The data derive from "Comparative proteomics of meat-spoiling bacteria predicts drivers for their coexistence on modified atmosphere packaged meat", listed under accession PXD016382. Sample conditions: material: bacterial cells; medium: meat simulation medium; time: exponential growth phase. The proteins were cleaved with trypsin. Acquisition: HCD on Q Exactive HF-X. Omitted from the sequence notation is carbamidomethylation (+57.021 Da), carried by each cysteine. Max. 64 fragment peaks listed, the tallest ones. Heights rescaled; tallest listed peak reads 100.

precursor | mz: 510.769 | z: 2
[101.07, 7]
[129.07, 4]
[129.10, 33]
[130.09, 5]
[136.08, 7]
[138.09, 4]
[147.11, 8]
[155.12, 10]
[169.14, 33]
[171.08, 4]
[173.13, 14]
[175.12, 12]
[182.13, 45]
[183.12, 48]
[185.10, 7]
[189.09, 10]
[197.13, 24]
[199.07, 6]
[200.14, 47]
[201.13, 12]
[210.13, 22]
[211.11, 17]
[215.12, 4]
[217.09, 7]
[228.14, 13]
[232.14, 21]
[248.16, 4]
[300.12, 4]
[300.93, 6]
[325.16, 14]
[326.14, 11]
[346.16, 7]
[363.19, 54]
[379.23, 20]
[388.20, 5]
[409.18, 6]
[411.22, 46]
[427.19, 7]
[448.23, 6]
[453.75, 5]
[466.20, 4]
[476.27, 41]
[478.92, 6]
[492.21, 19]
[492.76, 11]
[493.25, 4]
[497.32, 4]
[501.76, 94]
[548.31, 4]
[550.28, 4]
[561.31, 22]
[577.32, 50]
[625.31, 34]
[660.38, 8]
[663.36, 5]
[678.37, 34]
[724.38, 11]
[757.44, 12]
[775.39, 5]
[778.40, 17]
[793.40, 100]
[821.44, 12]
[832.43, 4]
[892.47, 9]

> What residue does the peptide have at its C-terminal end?
R (arginine).

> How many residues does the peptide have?
Residue count: 9.

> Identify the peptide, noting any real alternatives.
QVDTTIMGR
Reliability: firm

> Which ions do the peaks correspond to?
175.12 [y1], 232.14 [y2], 363.19 [y3], 476.27 [y4], 577.32 [y5], 678.37 [y6], 793.40 [y7], 892.47 [y8], 228.14 [b2], 215.12 [y2-NH3], 346.16 [y3-NH3], 775.39 [y7-H2O], 388.20 [y7-H2O^2], 210.13 [b2-H2O], 211.11 [b2-NH3], 325.16 [b3-H2O], 326.14 [b3-NH3], 427.19 [b4-NH3], 101.07 [a1], 200.14 [a2], 501.76 [precursor-H2O^2], 189.09 [DT-CO internal], 199.07 [DT-H2O internal], 217.09 [DT internal]

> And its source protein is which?
Dihydrofolate reductase family protein (MX635_13145, A0AAW8RGM6, Carnobacterium divergens), residues 44 to 52 (shared; other genes: 1).

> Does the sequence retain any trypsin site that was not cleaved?
Count: 0.

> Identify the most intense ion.
The peak at m/z 793.40 belongs to y7, i.e. the last 7 residues (DTTIMGR), charge 1+.

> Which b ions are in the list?
b2.